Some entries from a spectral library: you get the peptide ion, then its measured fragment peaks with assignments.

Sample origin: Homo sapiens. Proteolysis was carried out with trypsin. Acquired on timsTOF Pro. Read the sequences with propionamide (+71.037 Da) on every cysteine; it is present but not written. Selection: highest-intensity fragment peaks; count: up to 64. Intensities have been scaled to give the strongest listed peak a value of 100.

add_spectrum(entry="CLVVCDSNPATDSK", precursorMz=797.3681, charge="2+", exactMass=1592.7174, Mz=[234.147, 260.145, 267.175, 288.140, 329.146, 349.174, 359.212, 366.240, 381.218, 387.207, 428.235, 450.222, 453.212, 456.226, 458.285, 473.146, 486.271, 490.217, 526.213, 563.230, 585.293, 604.271, 616.397, 618.310, 634.251, 652.255, 654.310, 659.281, 684.314, 732.358, 736.829, 748.294, 753.304, 753.807, 767.362, 775.342, 777.434, 787.375, 788.356, 788.840, 789.386, 789.789, 789.898, 799.348, 801.485, 819.383, 902.427, 915.524, 934.412, 946.477, 976.413, 989.493, 1007.424, 1016.567, 1017.584, 1075.521, 1108.457, 1112.465, 1167.555, 1168.573, 1207.522, 1208.479, 1306.588, 1364.670], abundance=[6, 59, 5, 45, 16, 10, 7, 9, 5, 100, 6, 26, 7, 7, 14, 8, 33, 5, 5, 5, 5, 6, 7, 73, 6, 5, 7, 7, 5, 10, 7, 5, 5, 6, 6, 5, 5, 7, 7, 5, 8, 5, 5, 5, 16, 39, 5, 21, 45, 6, 6, 6, 8, 6, 11, 6, 93, 5, 26, 8, 95, 5, 46, 7], ion=["y2", "a2", "", "b2", "", "y3", "a3", "", "", "b3", "", "y4", "", "", "", "", "b4", "", "", "", "", "y11 2+", "", "y6", "", "", "", "", "", "y7", "", "", "", "", "", "b6", "", "", "parent-H2O 2+", "parent-NH3 2+", "", "", "", "", "", "y8", "", "", "y9", "", "b8", "", "", "", "", "", "y10", "", "", "", "y11", "", "y12", ""])
Match confidence: 0.99

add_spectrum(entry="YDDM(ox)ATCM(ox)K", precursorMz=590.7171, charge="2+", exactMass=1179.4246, Mz=[231.059, 282.144, 294.149, 307.103, 310.689, 377.129, 385.709, 394.126, 410.674, 411.162, 423.144, 442.773, 446.229, 451.677, 462.198, 463.714, 468.201, 472.727, 478.238, 479.248, 505.241, 508.251, 512.182, 532.166, 533.297, 540.286, 541.159, 542.202, 549.713, 552.788, 553.226, 557.266, 558.272, 558.720, 564.293, 567.734, 569.246, 572.798, 579.328, 582.276, 582.287, 606.309, 607.296, 629.304, 635.483, 640.280, 652.326, 723.316, 736.357, 740.347, 758.334, 774.356, 787.310, 792.379, 838.348, 871.364, 880.388, 889.364, 902.346, 904.385, 953.366, 963.360, 993.481, 1017.376], abundance=[19, 26, 31, 22, 18, 18, 30, 20, 18, 17, 20, 23, 26, 22, 19, 19, 29, 21, 23, 18, 35, 18, 19, 21, 27, 23, 21, 18, 20, 23, 19, 18, 28, 57, 22, 21, 100, 18, 17, 26, 19, 18, 18, 21, 21, 100, 27, 22, 28, 38, 18, 20, 24, 47, 25, 20, 28, 36, 68, 45, 46, 18, 47, 66], ion=["", "", "y2", "", "", "", "", "b3", "", "", "", "", "", "y7 2+", "", "", "y3", "", "", "", "", "", "", "", "", "", "b4", "", "", "", "", "", "", "parent-CH4SO 2+", "", "", "y4", "", "", "", "", "", "", "", "", "y5", "", "y6-CH4SO", "", "", "", "", "y6", "", "y7-CH4SO", "", "", "", "y7", "", "", "", "", "y8"])
Match confidence: 0.99